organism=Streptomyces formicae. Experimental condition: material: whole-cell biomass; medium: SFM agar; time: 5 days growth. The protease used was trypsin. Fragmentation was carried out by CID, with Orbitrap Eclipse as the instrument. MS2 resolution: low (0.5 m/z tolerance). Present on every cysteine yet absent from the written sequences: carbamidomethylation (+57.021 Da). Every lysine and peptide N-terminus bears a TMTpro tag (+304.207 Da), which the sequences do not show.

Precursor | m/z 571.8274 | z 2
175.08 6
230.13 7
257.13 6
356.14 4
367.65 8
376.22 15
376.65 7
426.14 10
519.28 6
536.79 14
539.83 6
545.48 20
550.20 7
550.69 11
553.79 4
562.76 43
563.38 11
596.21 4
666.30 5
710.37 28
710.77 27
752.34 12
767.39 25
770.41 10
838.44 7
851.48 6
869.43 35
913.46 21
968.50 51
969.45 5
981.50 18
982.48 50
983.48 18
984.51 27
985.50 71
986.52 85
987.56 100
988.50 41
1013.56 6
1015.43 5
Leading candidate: AGYSSVVR, probability 99%
PTMs: only the fixed ones
Precursor mass error: -1.2 ppm
Explained intensity: 30%
Bonds covered: 6 of 7
Protein: Peptidase S1 domain-containing protein (KY5_3010c, A0A291Q8Y9)
Neutral mass: 1141.640 Da
Order not fixed by the main ion series: none
Marked peaks:
y1	175.08
y2-NH3	257.13
b1	376.22
p-H2O(2+)	562.76
b3	596.21
b4-NH3	666.30
y6	710.37
b5-H2O	752.34
y7	767.39
b5	770.41
b6-H2O	851.48
b6	869.43
b7	968.50
b7 iso1	969.45